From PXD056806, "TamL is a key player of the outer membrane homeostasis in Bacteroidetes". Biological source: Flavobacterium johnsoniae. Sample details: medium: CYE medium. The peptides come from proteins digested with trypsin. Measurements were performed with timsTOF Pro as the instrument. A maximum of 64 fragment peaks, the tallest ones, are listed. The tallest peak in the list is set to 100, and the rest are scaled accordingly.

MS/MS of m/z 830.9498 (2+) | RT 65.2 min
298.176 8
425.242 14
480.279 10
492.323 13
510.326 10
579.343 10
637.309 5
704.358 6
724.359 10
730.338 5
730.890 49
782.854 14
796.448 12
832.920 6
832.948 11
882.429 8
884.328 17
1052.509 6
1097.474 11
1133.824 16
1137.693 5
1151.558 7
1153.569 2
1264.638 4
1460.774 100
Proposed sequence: SLPVIDNQSQVSFVK
Reliability: 90%
Modifications: none | Chemical formula: C74H121N19O24 | Monoisotopic mass: 1659.8832 Da | Matched intensity: 59% | Cleavages seen: 6 of 14 | Protein: Dihydroorotase (SAMN05444388_105193, A0A1M5P0L5) | Protein's organism: Flavobacterium johnsoniae | Specificity: one end was not made by the enzyme | Stretches of unproven order: S1-L2, D6-Q10, S12-K15
Ion assignments: 1460.77 = y(13) | 730.89 = y(13)²⁺ | 492.32 = b(5)-H2O | 480.28 = y(4) | 510.33 = b(5) | 579.34 = y(5) | 298.18 = b(3) | 1151.56 = y(10) | 1264.64 = y(11)